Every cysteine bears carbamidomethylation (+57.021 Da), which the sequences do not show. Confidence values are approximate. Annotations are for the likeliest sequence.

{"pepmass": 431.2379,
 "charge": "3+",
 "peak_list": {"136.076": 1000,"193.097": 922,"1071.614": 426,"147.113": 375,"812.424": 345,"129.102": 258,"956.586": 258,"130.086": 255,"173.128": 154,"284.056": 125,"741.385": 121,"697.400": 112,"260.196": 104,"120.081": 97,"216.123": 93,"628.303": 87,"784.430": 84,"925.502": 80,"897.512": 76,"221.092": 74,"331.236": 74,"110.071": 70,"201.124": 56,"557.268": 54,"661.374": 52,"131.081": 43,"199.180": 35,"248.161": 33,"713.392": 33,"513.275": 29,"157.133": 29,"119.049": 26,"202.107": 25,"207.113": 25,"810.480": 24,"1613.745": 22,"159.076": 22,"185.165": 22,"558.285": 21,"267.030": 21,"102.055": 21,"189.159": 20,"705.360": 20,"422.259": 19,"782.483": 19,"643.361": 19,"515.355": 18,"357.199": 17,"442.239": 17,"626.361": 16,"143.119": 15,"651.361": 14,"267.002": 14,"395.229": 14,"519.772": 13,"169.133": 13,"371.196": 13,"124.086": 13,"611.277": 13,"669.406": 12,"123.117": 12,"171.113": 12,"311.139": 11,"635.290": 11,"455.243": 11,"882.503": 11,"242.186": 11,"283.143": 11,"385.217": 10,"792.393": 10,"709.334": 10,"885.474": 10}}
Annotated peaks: 129.10 -> y1-18; 130.09 -> y1-17; 136.08 -> Y immonium; 147.11 -> y1; 193.10 -> a2; 221.09 -> b2; 242.19 -> y2-18; 260.20 -> y2; 331.24 -> y3; 385.22 -> int DLR; 422.26 -> y8^2; 442.24 -> int DLRG; 515.36 -> y5; 956.59 -> y9; 1071.61 -> y10
Proposed peptide: GYDLRGDAIAIK, confident
PTMs: none
Chemical formula: C57H94N16O18
Monoisotopic mass: 1290.6932 Da
Matched intensity: 62%
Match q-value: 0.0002
Source protein: Nebulin isoform X1 (neb, A0AC58GGB3)
Protein's organism: Danio rerio
Observed mass: 1290.692 Da

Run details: The sample material stems from Danio rerio. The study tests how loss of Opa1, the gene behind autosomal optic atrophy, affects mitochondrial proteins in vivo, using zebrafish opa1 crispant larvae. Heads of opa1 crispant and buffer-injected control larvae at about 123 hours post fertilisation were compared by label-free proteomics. Experimental condition: material: larval heads. Cleavage enzyme: trypsin. Measured on Q Exactive. Fragments with a clear isotope pattern were recalculated as singly charged ions.